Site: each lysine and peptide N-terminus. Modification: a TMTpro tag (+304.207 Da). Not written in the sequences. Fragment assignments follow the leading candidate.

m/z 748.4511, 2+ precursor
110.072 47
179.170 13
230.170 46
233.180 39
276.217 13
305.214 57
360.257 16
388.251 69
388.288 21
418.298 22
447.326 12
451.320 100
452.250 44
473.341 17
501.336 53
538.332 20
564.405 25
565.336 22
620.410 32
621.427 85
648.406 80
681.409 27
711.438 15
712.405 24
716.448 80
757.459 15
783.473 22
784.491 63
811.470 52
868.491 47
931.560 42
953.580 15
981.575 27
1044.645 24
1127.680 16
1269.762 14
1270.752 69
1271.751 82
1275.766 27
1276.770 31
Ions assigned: 451.320 is y1 | 564.405 is y2 | 621.427 is y3 | 784.491 is y4 | 931.560 is y5 | 1044.645 is y6 | 452.250 is b1 | 565.336 is b2 | 712.405 is b3 | 501.336 is b2-CH4SO | 648.406 is b3-CH4SO | 811.470 is b4-CH4SO | 868.491 is b5-CH4SO | 981.575 is b6-CH4SO | 716.448 is precursor-CH4SO++ | 305.214 is tag ion
Peptide matches:
- M[Oxidation]LFYGLK [0.99]
Mods: oxidation on M1
Molecular formula: C59[13C]14H116N10[15N]4O16S
Precursor error: +7.4 ppm
Share of listed intensity explained: 54%
Cleavages seen: 6 of 6
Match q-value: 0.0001
Protein's organism: Mus musculus

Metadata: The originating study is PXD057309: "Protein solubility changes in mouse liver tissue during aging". Organism(s): Mus musculus. Experimental condition: run type: fraction series; material: liver; fraction: 15. The digestion used trypsin. Instrument = Orbitrap Exploris 480; fragmentation = HCD.